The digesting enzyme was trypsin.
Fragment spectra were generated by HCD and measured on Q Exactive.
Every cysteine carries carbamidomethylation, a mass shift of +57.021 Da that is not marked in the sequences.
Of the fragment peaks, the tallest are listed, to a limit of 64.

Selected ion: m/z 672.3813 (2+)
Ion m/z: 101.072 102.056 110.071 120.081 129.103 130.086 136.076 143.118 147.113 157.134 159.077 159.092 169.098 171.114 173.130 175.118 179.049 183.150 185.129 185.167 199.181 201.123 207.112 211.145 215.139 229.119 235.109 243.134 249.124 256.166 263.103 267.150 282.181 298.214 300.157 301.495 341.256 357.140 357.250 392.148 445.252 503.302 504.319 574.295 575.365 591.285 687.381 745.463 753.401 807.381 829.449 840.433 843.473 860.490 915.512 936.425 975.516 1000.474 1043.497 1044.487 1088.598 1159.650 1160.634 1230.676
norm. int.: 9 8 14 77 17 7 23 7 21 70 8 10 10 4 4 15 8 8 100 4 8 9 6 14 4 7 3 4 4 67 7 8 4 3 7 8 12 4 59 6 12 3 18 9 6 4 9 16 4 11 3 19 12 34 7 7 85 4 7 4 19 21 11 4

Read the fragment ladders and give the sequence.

Given a precursor m/z of 672.3813 and a charge of 2+, the neutral mass equals 1342.748 Da.

y series read C-terminus first; origin at water plus a proton (19.018):
y1 147.113: +128.095 = K
y3 357.250: +210.137 = a gap that could be L/I + P
y4 504.319: +147.069 = F
y ion 745.463: +241.144 = a gap that could be L/I + Q
y ion 860.490: +115.027 = a gap consistent with D
y ion 975.516: +115.026 = D
y ion 1088.598: +113.082 = L/I
y ion 1230.676: +142.078 = a gap consistent with A + A
The gap from the last y ion to the whole peptide (MH+) is 113.08, which corresponds to L/I

Take a proton (1.007) as the start and read the b series from the N-terminus:
b2 185.129: +184.122 = a gap that could be A + L/I
b3 256.166: +71.037 = A

From b 185.129, y 1230.676 and the neutral mass: 71.04 = A

These steps get as far as LAALD<gap 115.027><gap 241.144>F<gap 210.137>K, leaving the gaps open. Any L could be I.

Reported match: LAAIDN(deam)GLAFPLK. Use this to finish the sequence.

115.027 = N(deam) (calculated 115.027)
241.144 = GLA (calculated 241.143)
210.137 = PL (calculated 210.137)
Calculated mass 1342.750 Da; observed 1342.748 Da.

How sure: firm, 99%
Fragment matches:
120.081	immonium F
129.103	y1-H2O
130.086	y1-NH3
143.118	int(GL-CO)
147.113	y1
157.134	a2
171.114	int(GL)
183.150	int(PL-CO)
185.129	b2
201.123	int(ID-CO)
211.145	int(PL)
229.119	int(ID)
256.166	b3
300.157	int(AID)
357.250	y3
504.319	y4
745.463	y7
860.490	y8
975.516	y9
1088.598	y10
1230.676	y12